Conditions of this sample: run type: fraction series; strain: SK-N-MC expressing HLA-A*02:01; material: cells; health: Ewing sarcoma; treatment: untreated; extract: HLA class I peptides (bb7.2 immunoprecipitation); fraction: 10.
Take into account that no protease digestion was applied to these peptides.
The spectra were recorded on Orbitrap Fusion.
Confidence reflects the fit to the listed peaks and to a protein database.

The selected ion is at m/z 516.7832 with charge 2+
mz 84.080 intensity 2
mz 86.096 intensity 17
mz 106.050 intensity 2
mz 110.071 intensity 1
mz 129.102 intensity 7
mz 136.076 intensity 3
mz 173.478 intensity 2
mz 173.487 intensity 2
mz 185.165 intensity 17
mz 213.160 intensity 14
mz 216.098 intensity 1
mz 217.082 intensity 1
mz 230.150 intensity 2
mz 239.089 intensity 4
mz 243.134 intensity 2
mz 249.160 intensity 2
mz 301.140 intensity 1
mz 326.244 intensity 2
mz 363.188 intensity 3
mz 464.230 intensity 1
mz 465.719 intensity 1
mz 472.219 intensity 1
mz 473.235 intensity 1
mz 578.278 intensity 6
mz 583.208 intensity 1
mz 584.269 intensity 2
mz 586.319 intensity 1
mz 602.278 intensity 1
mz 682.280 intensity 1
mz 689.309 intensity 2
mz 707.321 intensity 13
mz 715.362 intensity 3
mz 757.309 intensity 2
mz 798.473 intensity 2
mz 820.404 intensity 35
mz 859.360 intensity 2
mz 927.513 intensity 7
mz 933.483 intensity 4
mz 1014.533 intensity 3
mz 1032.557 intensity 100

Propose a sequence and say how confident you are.
VLIENTKES
Match confidence: very high
Runners-up: none

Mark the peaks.
106.050  y1
363.188  y3
464.230  y4
578.278  y5
707.321  y6
820.404  y7
933.483  y8
213.160  b2
326.244  b3
798.473  b7
927.513  b8
217.082  y2-H2O
689.309  y6-H2O
185.165  a2
1032.557  precursor
216.098  int. NT
230.150  int. TK
243.134  int. IE
473.235  int. ENTK
84.080  imm K-NH3
86.096  imm L/I

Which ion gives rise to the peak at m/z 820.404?
The ion observed at m/z 820.404 is y7. It represents the last 7 residues (IENTKES), charge 1+.

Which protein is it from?
Cell division cycle-associated protein 2 (CDCA2, Q69YH5), residues 796 to 804.

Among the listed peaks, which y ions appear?
y1, y3, y4, y5, y6, y7 and y8.

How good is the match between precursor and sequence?
m/z calculated: 516.7822. Resulting error: +1.9 ppm.